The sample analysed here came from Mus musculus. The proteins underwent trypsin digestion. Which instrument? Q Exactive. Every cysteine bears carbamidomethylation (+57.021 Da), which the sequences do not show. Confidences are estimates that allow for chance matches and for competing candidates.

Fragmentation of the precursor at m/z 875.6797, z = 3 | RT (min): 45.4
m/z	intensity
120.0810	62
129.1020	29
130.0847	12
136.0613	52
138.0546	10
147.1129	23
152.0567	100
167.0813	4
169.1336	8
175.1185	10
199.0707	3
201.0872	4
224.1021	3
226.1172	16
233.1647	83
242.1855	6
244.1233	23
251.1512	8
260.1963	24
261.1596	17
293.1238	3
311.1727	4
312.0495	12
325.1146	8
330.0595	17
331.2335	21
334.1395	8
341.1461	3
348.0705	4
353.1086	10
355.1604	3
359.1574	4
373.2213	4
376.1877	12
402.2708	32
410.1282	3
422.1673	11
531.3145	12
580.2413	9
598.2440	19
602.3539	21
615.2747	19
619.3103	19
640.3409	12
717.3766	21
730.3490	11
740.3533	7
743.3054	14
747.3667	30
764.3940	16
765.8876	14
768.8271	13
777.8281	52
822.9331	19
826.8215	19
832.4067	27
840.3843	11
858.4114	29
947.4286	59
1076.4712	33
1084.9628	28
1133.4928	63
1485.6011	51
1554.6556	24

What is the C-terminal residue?
Lysine (K)

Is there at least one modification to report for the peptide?
Yes, phosphorylation on S9 and phosphorylation on S11.

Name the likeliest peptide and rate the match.
FIDKDQQPS(ph)GS(ph)EGEDDDAEAALK
P(correct): 0.99

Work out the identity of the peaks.
147.1129 (y1), 260.1963 (y2), 331.2335 (y3), 402.2708 (y4), 531.3145 (y5), 602.3539 (y6), 717.3766 (y7), 832.4067 (y8), 947.4286 (y9), 1076.4712 (y10), 1133.4928 (y11), 261.1596 (b2), 376.1877 (b3), 619.3103 (b5), 747.3667 (b6), 129.1020 (y1-H2O), 130.0847 (y1-NH3), 242.1855 (y2-H2O), 826.8215 (y16-H3PO4^2+), 730.3490 (b6-NH3), 233.1647 (a2), 201.0872 (int(AE)), 226.1172 (int(QP)), 359.1574 (int(DKD)), 120.0810 (imm F)